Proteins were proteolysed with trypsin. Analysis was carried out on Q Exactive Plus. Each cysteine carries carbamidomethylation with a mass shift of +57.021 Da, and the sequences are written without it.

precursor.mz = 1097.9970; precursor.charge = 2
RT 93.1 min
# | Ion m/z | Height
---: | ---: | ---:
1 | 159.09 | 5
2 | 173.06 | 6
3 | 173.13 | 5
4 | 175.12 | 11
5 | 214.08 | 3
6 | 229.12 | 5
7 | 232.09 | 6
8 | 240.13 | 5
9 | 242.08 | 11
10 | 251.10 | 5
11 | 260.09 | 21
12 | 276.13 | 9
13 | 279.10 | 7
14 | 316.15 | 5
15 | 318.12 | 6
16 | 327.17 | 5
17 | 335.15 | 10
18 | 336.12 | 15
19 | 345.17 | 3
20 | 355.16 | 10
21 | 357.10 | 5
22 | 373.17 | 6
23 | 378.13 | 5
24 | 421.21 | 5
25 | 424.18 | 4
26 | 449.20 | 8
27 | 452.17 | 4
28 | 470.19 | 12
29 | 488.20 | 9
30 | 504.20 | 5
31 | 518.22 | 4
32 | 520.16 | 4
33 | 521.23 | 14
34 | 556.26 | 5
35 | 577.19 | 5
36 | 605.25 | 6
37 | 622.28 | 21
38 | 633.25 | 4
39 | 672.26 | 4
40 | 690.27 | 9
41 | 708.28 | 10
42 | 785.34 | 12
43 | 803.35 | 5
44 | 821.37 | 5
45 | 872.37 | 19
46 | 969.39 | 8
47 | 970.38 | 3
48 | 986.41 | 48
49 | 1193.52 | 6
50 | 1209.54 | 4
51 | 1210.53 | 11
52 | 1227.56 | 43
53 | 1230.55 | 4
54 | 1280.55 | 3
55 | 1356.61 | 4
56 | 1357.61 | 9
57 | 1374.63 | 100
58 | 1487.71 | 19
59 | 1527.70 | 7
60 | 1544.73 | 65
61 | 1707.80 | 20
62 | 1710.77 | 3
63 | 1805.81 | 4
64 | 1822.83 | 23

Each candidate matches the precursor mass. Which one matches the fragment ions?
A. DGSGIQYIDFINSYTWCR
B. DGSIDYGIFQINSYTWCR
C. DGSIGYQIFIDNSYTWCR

Option B, DGSIDYGIFQINSYTWCR. How many b and y ions match? 9 for A, 19 for B and 11 for C.

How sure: 99%
Labelled peaks: Imm-W (159.09), b2 (173.06), y1 (175.12), internal ID (229.12), a3 (232.09), b3-H2O (242.08), internal SY (251.10), b3 (260.09), internal FQ (276.13), internal DY (279.10), internal SID (316.15), y2-NH3 (318.12), y2 (335.15), internal DYG (336.12), a4 (345.17), b4-H2O (355.16), b4 (373.17), internal IDYG (449.20), b5-H2O (470.19), b5 (488.20), y3-NH3 (504.20), y3 (521.23), y4-NH3 (605.25), y4 (622.28), b6-H2O (633.25), b7-H2O (690.27), b7 (708.28), y5 (785.34), b8-H2O (803.35), b8 (821.37), y6 (872.37), y7-NH3 (969.39), y7 (986.41), y9-H2O (1209.54), y9-NH3 (1210.53), y9 (1227.56), y10-H2O (1356.61), y10-NH3 (1357.61), y10 (1374.63), y11 (1487.71), y12-NH3 (1527.70), y12 (1544.73), y13 (1707.80), y14 (1822.83)